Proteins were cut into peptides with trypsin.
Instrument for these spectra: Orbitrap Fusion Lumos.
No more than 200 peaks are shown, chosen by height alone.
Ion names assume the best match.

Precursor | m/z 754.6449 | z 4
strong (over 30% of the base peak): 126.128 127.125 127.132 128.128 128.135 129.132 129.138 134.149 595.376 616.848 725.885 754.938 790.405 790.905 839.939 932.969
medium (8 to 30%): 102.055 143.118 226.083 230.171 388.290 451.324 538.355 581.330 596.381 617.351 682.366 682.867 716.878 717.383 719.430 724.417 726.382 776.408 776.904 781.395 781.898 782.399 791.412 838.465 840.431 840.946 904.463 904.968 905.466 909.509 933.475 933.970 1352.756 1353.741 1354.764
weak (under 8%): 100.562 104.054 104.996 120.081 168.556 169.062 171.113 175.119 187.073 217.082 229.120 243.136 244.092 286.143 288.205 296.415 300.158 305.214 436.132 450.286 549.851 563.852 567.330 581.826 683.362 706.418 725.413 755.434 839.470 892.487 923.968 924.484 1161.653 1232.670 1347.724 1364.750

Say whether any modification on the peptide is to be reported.
Yes. What should be reported: a TMTpro tag on the N-terminus and a TMTpro tag on K22.

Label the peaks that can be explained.
b11^2 (790.405), b11^2 M+1 (790.905), y3 (595.376), tag reporter (126.128), tag reporter (127.125), tag reporter (134.149), tag reporter (127.132), tag reporter (129.132), b8^2 (616.848), b14^2 (932.969), tag reporter (129.138), b10^2 (725.885), b12^2 (839.939), tag reporter (128.128), tag reporter (128.135), b11-H2O^2 (781.395), y1 (451.324), b9^2 (682.366), b13^2 (904.463), b10-H2O^2 (716.878), b14^2 M+1 (933.475), b10^2 M+1 (726.382), b11-H2O^2 M+1 (781.898), b9^2 M+1 (682.867), b11^2 M+2 (791.412), imm(E) (102.055), b13^2 M+1 (904.968), b14^2 M+2 (933.970), y2 (538.355), b8^2 M+1 (617.351), b10-H2O^2 M+1 (717.383), b7^2 (581.330), b13^2 M+2 (905.466), y3 M+1 (596.381), b11-H2O^2 M+2 (782.399), y5 (838.465), internal NE-H2O (226.083), y4 (724.417), internal GL-CO (143.118), y6 (909.509), internal EG (187.073), y6-NH3 (892.487), internal SE (217.082), internal GL (171.113), internal NE (244.092), b7 (1161.653), internal EL (243.136), internal EG-H2O (169.062), internal VEG (286.143), y4-H2O (706.418), internal EV (229.120), imm(M) (104.054), y5 M+1 (839.470), intact tag (305.214), b14-H2O^2 (923.968), internal EGL (300.158)

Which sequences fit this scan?
* [TMTpro]-LREELSEAMSEVEGLEANEGSK[TMTpro] - near certain

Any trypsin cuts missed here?
The number of missed sites is 1: after R2.